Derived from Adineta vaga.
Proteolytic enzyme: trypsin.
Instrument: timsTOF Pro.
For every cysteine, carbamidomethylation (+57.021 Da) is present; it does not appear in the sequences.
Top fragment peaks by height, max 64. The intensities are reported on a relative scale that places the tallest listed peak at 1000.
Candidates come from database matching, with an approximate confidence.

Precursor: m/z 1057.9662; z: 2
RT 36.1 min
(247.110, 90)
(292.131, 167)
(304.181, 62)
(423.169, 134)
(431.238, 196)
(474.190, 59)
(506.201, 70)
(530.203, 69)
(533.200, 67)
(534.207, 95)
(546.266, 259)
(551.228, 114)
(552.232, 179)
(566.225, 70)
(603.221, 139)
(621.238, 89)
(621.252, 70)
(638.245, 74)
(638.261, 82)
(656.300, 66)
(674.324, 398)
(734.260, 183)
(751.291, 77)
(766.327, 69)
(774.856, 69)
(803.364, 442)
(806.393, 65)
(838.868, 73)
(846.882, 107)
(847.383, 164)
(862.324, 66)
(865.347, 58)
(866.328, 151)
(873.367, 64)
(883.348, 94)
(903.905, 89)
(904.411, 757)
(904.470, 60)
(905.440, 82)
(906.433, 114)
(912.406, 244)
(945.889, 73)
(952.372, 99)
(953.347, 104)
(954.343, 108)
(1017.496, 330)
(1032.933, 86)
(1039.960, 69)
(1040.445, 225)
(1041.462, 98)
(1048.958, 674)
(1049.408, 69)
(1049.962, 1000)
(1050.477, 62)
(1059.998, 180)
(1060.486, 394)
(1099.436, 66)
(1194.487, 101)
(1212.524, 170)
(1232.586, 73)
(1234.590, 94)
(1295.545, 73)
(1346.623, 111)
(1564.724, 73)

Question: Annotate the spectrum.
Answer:
* 431.238 = y3 +QQR
* 546.266 = y4 +D
* 674.324 = y5 +Q
* 803.364 = y6 +E
* 904.411 = y7 +T
* 1017.496 = y8 +L
* 1232.586 = y10 +SQ
* 1346.623 = y11 +N
* 1564.724 = y13 +AM[Oxidation]
* 846.882 = y14²⁺ +Q
* 912.406 = y15²⁺ +M
* 292.131 = b2 +QY
* 423.169 = b3 +M
* 551.228 = b4 +Q
* 883.348 = b7 +AM[Oxidation]N
* 656.300 = y5-H2O
* 903.905 = y15-NH3²⁺
* 534.207 = b4-NH3
* 751.291 = b6-H2O
* 865.347 = b7-H2O
* 866.328 = b7-NH3
* 952.372 = b8-H2O
* 953.347 = b8-NH3
* 1194.487 = b10-NH3
* 1295.545 = b11-NH3
* 1048.958 = prec-H2O²⁺
* 847.383 = y14²⁺+i
* 954.343 = b8-NH3+i

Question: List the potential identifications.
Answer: QYMQAM[Oxidation]NSQLTEQDQQR
Posterior probability: 0.99

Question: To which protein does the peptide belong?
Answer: Clusterin-associated protein 1 (EDS130_LOCUS8285, A0A813XJM5, Adineta ricciae), residues 290 to 306 (other genes whose proteins hold it: 3).

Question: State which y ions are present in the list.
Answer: y3, y4, y5, y6, y7, y8, y10, y11, y13, y14 and y15.